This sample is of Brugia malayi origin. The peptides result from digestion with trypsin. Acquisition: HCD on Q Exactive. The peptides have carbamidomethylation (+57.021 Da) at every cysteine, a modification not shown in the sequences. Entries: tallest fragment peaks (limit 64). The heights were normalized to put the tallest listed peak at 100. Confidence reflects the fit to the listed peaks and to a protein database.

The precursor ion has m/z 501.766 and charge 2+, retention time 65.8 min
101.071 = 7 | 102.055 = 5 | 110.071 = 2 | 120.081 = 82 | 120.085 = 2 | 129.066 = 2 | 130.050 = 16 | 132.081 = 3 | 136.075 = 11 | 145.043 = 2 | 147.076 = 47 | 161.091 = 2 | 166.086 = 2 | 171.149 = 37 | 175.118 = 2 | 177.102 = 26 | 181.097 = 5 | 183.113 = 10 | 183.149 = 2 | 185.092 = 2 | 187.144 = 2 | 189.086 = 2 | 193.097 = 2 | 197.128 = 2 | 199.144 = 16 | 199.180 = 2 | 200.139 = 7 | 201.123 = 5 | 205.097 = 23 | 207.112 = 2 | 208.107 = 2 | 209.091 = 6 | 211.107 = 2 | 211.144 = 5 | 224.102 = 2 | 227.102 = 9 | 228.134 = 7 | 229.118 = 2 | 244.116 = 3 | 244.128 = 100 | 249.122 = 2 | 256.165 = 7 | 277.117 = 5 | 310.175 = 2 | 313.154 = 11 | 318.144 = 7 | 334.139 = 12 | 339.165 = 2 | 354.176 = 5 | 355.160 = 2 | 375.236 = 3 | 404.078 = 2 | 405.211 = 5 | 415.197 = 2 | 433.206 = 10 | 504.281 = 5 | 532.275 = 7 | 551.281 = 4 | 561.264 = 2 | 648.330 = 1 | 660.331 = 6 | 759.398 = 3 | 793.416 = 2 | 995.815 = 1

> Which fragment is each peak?
y2+ = 244.13, Imm-F = 120.08, y1+ = 147.08, a2+ = 171.15, internal GF-CO = 177.10, internal GF = 205.10, y1-NH3+ = 130.05, b2+ = 199.14, internal GFE = 334.14, internal VGFE = 433.21, y2-NH3+ = 227.10, internal VQ = 228.13, b3+ = 256.17, b5+ = 532.28, Imm-Q = 101.07, internal VQ-CO = 200.14, y3-H2O+ = 354.18, a5+ = 504.28, internal EV-CO = 201.12, Imm-E = 102.06, internal FE = 277.12, b7+ = 759.40, y3-NH3+ = 355.16, internal FE-CO = 249.12, internal EV = 229.12, y1-H2O+ = 129.07, internal EV-H2O = 211.11

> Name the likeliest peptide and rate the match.
VVGFEVQPQ - 0.98

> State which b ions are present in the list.
b2, b3, b5 and b7.